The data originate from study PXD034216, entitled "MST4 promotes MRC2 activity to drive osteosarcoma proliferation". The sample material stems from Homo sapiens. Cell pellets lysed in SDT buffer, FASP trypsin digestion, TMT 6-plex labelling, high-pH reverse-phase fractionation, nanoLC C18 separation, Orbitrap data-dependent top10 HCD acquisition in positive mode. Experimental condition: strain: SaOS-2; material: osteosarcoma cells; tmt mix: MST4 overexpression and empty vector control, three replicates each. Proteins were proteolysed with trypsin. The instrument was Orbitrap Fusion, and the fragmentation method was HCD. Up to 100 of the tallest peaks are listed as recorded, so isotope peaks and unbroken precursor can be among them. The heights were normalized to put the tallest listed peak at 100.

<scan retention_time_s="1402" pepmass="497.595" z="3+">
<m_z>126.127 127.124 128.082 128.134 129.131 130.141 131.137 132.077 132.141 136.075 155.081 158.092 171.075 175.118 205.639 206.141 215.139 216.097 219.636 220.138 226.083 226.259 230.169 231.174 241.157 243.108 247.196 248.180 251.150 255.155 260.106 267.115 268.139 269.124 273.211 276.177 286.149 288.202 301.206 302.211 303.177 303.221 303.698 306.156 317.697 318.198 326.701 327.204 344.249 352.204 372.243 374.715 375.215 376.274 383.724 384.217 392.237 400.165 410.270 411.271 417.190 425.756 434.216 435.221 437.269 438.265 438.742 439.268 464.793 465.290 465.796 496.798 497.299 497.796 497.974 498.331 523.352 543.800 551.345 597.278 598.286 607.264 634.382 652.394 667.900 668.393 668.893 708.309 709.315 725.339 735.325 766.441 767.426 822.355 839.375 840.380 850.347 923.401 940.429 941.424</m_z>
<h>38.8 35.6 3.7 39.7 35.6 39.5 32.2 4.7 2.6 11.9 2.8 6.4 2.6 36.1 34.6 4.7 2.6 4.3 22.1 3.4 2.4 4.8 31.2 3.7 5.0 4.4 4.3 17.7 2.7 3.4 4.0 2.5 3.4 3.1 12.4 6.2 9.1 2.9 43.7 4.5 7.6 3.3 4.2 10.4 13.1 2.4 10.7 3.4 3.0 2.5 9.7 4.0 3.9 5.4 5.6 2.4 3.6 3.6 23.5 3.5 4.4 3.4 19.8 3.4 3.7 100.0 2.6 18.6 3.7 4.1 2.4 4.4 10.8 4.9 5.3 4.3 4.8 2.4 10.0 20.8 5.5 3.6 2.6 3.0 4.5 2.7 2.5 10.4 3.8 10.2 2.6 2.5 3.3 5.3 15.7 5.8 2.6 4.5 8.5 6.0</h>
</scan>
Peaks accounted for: y1 +R (175.12) | y2 +Q (303.18) | y3 +M (434.22) | y4 +Y (597.28) | y5 +Q (725.34) | y6 +N (839.38) | y7 +T (940.43) | b1 +(tmt)-A (301.21) | b2 +H (438.27) | b2++ (219.64) | b3 +L (551.35) | b3++ (276.18) | b4 +T (652.39) | b4++ (326.70) | b5 +N (766.44) | b5++ (383.72) | y1-NH3 (158.09) | y2-NH3 (286.15) | y3-NH3 (417.19) | y5-NH3 (708.31) | y6-NH3 (822.36) | y7-NH3 (923.40) | b4-H2O (634.38) | b4-H2O++ (317.70) | b5-H2O++ (374.72) | b6-H2O++ (438.74) | a1 (273.21) | a2 (410.27) | a3 (523.35) | internal LT (215.14) | internal TN (216.10) | internal NQ (243.11) | internal HL (251.15) | internal MQ (260.11) | Y immonium (136.08) | intact tag (230.17) | tag reporter (126.13) | tag reporter (127.12) | tag reporter (128.13) | tag reporter (129.13) | tag reporter (130.14) | tag reporter (131.14) | tag reporter iso1 (132.14) | b2++ iso1 (220.14) | intact tag iso1 (231.17) | b1 iso1 (302.21) | b4-H2O++ iso1 (318.20) | b4++ iso1 (327.20) | b5-H2O++ iso1 (375.22) | a2 iso1 (411.27) | y3 iso1 (435.22) | b2 iso1 (439.27) | y4 iso1 (598.29) | y5-NH3 iso1 (709.32) | y6 iso1 (840.38)
Top hit: (tmt)-AHLTNQYMQR
Chance of being right: 99%
Also possible: none in contention
Modified residues: a TMT 6/10/11-plex tag on the N-terminus | Share of listed intensity explained: 77% | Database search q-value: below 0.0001